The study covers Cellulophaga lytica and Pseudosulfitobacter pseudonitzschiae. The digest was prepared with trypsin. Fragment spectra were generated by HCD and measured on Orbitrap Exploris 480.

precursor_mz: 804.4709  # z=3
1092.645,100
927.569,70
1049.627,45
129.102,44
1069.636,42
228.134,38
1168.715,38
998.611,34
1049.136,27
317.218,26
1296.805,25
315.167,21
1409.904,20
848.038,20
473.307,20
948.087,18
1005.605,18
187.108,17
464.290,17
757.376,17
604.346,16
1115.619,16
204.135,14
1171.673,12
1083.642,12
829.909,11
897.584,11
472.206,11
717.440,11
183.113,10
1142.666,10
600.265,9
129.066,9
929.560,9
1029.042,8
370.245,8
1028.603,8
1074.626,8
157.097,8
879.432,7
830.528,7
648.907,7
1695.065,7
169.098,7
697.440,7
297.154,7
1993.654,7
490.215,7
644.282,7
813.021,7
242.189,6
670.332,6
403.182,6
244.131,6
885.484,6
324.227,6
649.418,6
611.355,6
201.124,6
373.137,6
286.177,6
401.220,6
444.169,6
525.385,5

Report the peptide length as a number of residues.
25 residues in total.

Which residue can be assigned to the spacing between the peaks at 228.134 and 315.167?
The gap equals 87.033 and corresponds to serine (S), which has a residue mass of 87.032.

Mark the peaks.
y2 = 204.135; y3 = 317.218; y5 = 473.307; y6 = 604.346; y7 = 717.440; y8 = 830.528; y9 = 927.569; y9^2 = 464.290; y10 = 998.611; y11 = 1069.636; y12 = 1168.715; y13 = 1296.805; y13^2 = 648.907; y14 = 1409.904; y17 = 1695.065; y17^2 = 848.038; y18^2 = 897.584; y19^2 = 948.087; y20^2 = 1005.605; y21^2 = 1049.136; y22^2 = 1092.645; b2 = 129.066; b3 = 228.134; b4 = 315.167; y1-H2O = 129.102; y2-NH3 = 187.108; y22-H2O^2 = 1083.642; b4-H2O = 297.154; b7-H2O = 600.265; int. GV = 157.097; int. AP = 169.098; int. TV-H2O = 183.113; int. TV = 201.124; int. GVS = 244.131; int. ATI = 286.177; int. PLL = 324.227; int. KVAA = 370.245; int. LMGV = 401.220; int. SDTV = 403.182; int. PLLMGV = 611.355

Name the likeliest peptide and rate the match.
AGVSSDTVATILKVAAPLLMGVLGK (prob. 99%)